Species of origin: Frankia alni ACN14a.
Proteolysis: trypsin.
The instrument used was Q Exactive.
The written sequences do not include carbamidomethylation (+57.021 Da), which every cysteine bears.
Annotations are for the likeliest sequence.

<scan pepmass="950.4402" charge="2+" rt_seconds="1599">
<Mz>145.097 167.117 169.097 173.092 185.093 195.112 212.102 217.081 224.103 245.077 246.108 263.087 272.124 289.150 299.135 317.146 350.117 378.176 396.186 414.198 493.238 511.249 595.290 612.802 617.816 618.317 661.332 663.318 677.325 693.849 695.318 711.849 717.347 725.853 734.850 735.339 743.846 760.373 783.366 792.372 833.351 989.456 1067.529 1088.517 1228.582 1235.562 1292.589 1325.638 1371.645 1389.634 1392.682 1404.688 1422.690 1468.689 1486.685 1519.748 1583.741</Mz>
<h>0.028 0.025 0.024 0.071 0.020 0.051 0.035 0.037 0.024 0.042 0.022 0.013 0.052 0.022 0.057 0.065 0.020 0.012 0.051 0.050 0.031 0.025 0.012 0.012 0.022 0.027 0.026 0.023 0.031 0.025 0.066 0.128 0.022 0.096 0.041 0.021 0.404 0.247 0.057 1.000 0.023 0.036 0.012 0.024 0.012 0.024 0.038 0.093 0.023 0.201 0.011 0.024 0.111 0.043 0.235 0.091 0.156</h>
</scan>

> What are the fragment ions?
263.087 [y2], 350.117 [y3], 833.351 [y8], 989.456 [y9], 1088.517 [y10], 1235.562 [y11], 1292.589 [y12], 1389.634 [y13], 695.318 [y13 2+], 1486.685 [y14], 743.846 [y14 2+], 1583.741 [y15], 792.372 [y15 2+], 173.092 [b2], 317.146 [b4], 414.198 [b5], 511.249 [b6], 1067.529 [b11], 1392.682 [b14], 245.077 [y2-H2O], 1228.582 [y12-CH4SO], 1325.638 [y13-CH4SO], 663.318 [y13-CH4SO 2+], 1422.690 [y14-CH4SO], 1468.689 [y14-H2O], 711.849 [y14-CH4SO 2+], 734.850 [y14-H2O 2+], 735.339 [y14-NH3 2+], 760.373 [y15-CH4SO 2+], 783.366 [y15-H2O 2+], 212.102 [b3-H2O], 299.135 [b4-H2O], 396.186 [b5-H2O], 493.238 [b6-H2O], 145.097 [a2], 289.150 [a4], 167.117 [internal PP-CO], 185.093 [internal SP], 195.112 [internal PP], 217.081 [internal SE], 246.108 [internal TGS], 595.290 [internal PPPGM(ox)V]

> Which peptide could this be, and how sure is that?
ATGSPPPGM(ox)VRPEVSASED - almost certain

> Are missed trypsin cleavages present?
The peptide contains none.

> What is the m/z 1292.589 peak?
It is y12 at m/z 1292.589: the last 12 residues (GMVRPEVSASED), charge 1+.